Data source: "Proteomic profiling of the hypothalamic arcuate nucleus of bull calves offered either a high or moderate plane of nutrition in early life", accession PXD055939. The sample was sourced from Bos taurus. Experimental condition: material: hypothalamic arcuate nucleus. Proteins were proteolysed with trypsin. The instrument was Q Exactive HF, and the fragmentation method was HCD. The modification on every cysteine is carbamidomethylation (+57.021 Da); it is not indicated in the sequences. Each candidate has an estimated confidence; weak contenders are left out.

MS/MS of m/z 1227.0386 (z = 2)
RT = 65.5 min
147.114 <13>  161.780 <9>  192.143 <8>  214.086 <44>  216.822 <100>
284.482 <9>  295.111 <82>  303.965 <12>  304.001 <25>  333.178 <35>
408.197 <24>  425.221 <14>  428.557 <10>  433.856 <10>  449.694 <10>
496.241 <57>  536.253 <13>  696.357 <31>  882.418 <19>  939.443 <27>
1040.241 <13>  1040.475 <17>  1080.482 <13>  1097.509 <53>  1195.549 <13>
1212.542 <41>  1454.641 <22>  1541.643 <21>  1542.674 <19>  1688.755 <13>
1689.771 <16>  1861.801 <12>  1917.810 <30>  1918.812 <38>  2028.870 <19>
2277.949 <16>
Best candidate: FM[+15.9949]IQGGDFSNQN[+0.9840]GTGGESIYGEK (prob. 90%)
Modified residues: oxidation on M2 and deamidation on N12
Mass error: +5.6 ppm
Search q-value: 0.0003
Residues whose order the peaks leave open: F1-M2, G5-D7, F8-S9, N10-Q11, G16-E17, S18-I19, G21-E22
Interpreted peaks:
147.114	y1
333.178	y3
496.241	y4
696.357	y6
882.418	y8
939.443	y9
1040.475	y10
1097.509	y11
1212.542	y12
1454.641	y14
1688.755	y16
1917.810	y19
295.111	b2
408.197	b3
536.253	b4
1080.482	y11-NH3
2028.870	y20-NH3
1689.771	y16 isotope
1918.812	y19 isotope